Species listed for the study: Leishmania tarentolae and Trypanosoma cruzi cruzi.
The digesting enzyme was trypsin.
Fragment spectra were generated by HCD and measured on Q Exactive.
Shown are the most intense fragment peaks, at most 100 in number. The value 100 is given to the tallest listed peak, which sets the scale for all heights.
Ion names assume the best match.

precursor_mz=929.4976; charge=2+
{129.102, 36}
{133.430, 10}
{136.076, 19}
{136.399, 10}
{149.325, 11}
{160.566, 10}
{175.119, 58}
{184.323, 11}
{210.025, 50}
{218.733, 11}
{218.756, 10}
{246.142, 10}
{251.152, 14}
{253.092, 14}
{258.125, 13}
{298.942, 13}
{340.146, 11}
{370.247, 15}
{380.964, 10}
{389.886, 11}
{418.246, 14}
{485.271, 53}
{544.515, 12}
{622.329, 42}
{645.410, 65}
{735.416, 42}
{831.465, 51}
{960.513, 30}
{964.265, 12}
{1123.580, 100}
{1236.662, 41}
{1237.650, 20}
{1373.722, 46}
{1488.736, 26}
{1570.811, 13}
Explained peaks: 136.076 is imm(Y); 175.119 is y1; 251.152 is internal HL; 253.092 is internal DH; 370.247 is b3; 418.246 is y3-NH3; 485.271 is b4; 622.329 is b5; 645.410 is y5; 735.416 is b6; 831.465 is y7; 960.513 is y8; 1123.580 is y9; 1236.662 is y10; 1373.722 is y11; 1488.736 is y12; 1570.811 is b13
Interpretation: KLQDHLYEGEPLFLR (confidence 0.99)
Modified residues: none; Chemical formula: C86H132N22O24; Calculated mass: 1856.9785 Da; Precursor error: +1.2 ppm; Explained intensity: 70%; Backbone bonds with an ion: 9 of 14; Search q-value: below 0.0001; Organism: Leishmania tarentolae; Residues whose order the peaks leave open: K1-Q3, G9-E10, P11-F13